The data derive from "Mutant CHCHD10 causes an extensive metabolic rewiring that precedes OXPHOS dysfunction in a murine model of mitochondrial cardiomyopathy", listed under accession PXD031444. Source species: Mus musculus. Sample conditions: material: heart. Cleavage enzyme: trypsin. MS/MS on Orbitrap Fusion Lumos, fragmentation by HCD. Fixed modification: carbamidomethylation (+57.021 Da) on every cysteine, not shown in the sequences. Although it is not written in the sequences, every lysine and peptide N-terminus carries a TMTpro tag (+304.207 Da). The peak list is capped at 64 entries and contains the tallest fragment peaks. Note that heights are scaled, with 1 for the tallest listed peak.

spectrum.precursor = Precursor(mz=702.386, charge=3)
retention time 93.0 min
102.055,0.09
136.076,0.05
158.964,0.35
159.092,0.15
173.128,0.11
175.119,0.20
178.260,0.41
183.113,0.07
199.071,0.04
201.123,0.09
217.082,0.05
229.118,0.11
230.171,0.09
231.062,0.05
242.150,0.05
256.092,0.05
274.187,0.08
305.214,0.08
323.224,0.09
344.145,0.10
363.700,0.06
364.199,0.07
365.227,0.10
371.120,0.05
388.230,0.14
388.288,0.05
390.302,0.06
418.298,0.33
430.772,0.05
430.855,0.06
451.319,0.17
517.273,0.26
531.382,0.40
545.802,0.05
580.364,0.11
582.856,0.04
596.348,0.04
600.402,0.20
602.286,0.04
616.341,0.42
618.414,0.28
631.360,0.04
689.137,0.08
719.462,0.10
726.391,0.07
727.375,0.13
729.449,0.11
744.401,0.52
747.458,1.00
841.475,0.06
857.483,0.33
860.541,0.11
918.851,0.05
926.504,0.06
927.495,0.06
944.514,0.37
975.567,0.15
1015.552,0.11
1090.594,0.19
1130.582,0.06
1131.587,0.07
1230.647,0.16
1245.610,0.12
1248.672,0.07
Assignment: LLSELDDASLQVENVR - 99%
Molecular formula: C84[13C]7H154N22[15N]2O32
Calculated monoisotopic mass: 2104.1337 Da
Share of listed intensity explained: 76%
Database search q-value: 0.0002
Species: Mus musculus
Fragment annotation:
102.055,0.09 imm(E)
136.076,0.05 ?
158.964,0.35 ?
159.092,0.15 ?
173.128,0.11 int. LS-CO
175.119,0.20 y1
178.260,0.41 ?
183.113,0.07 int. LS-H2O
199.071,0.04 int. SE-H2O
201.123,0.09 int. LS
217.082,0.05 int. SE
229.118,0.11 int. LD
230.171,0.09 ?
231.062,0.05 int. DD
242.150,0.05 int. LQ
256.092,0.05 ?
274.187,0.08 y2
305.214,0.08 intact tag
323.224,0.09 ?
344.145,0.10 int. LDD
363.700,0.06 y6-H2O++
364.199,0.07 ?
365.227,0.10 ?
371.120,0.05 ?
388.230,0.14 y3
388.288,0.05 ?
390.302,0.06 a1
418.298,0.33 b1
430.772,0.05 ?
430.855,0.06 ?
451.319,0.17 ?
517.273,0.26 y4
531.382,0.40 b2
545.802,0.05 ?
580.364,0.11 ?
582.856,0.04 ?
596.348,0.04 ?
600.402,0.20 b3-H2O
602.286,0.04 ?
616.341,0.42 y5
618.414,0.28 b3
631.360,0.04 ?
689.137,0.08 ?
719.462,0.10 a4
726.391,0.07 y6-H2O
727.375,0.13 y6-NH3
729.449,0.11 b4-H2O
744.401,0.52 y6
747.458,1.00 b4
841.475,0.06 ?
857.483,0.33 y7
860.541,0.11 b5
918.851,0.05 ?
926.504,0.06 y8-H2O
927.495,0.06 y8-NH3
944.514,0.37 y8
975.567,0.15 b6
1015.552,0.11 y9
1090.594,0.19 b7
1130.582,0.06 y10
1131.587,0.07 y10 M+1
1230.647,0.16 b9-H2O
1245.610,0.12 y11
1248.672,0.07 b9